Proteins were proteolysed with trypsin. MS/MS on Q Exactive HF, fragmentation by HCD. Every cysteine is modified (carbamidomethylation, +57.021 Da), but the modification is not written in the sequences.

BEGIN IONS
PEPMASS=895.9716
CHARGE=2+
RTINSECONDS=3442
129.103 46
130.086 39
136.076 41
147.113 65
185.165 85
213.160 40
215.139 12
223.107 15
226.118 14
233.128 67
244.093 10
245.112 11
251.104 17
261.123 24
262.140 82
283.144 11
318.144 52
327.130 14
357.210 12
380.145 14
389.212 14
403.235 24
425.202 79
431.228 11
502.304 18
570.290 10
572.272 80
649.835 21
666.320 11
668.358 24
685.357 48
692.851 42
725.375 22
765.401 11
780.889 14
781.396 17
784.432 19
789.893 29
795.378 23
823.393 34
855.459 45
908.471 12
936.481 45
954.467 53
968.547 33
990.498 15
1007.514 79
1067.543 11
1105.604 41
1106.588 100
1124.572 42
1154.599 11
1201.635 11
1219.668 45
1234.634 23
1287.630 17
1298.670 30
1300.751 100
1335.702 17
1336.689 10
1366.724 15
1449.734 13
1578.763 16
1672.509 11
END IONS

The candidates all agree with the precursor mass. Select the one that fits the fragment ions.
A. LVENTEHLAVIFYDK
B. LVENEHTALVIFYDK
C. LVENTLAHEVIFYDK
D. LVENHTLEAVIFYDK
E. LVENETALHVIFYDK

A (LVENTEHLAVIFYDK).

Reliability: secure
Peak labels:
129.103	y1-18
130.086	y1-17
136.076	imm(Y)
147.113	y1
185.165	a2
213.160	b2
244.093	int. EN
245.112	y2-17
262.140	y2
425.202	y3
572.272	y4
668.358	y11(2+)
685.357	y5
725.375	y12(2+)
765.401	b13(2+)
780.889	y13-18(2+)
781.396	y13-18(2+)+i
784.432	y6
789.893	y13(2+)
823.393	b7
855.459	y7
936.481	b8
968.547	y8
990.498	b9-17
1007.514	b9
1105.604	y9
1106.588	b10
1219.668	b11
1234.634	y10
1335.702	y11
1366.724	b12
1449.734	y12
1578.763	y13